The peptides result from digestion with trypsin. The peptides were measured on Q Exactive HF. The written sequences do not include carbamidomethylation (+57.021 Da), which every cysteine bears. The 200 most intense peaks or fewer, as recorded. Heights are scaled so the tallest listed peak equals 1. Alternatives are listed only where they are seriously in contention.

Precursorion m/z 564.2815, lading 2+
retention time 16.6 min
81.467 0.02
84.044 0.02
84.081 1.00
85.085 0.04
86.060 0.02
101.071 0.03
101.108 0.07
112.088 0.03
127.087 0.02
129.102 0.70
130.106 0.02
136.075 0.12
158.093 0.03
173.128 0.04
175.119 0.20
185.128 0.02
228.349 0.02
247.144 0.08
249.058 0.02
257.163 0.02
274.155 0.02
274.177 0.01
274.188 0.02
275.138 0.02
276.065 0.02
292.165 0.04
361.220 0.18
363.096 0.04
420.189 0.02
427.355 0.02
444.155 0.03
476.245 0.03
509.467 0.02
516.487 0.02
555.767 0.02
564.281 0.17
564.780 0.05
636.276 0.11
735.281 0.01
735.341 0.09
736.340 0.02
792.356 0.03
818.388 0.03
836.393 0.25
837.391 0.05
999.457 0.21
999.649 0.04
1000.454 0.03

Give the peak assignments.
y1 +R 175.119
y2 +V 274.188
y3 +S 361.220
y4 +D 476.245
y5 +C 636.276
y6 +V 735.341
y7 +T 836.393
y8 +Y 999.457
b2 +KY 292.165
y1-NH3 158.093
y2-NH3 257.163
y7-H2O 818.388
b2-H2O 274.155
b2-NH3 275.138
a1 101.108
p-NH3^2 555.767
p^2 564.281
internal CDS 363.096
K-NH3 immonium 84.081
R-NH3 immonium 112.088
Y immonium 136.075
K-NH3 immonium M+1 85.085
p^2 M+1 564.780
y6 M+1 736.340
y7 M+1 837.391
y8 M+1 1000.454

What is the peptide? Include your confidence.
KYTVCDSVR
Probability correct: 99%
Also possible: none in contention

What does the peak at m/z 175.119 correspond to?
The ion observed at m/z 175.119 is y1. It represents the last residue (R), charge 1+.

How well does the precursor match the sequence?
By calculation the m/z is 564.2793, which means an error of +3.9 ppm.

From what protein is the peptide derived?
Prothrombin (F2, P18292, Rattus norvegicus), residues 87 to 95.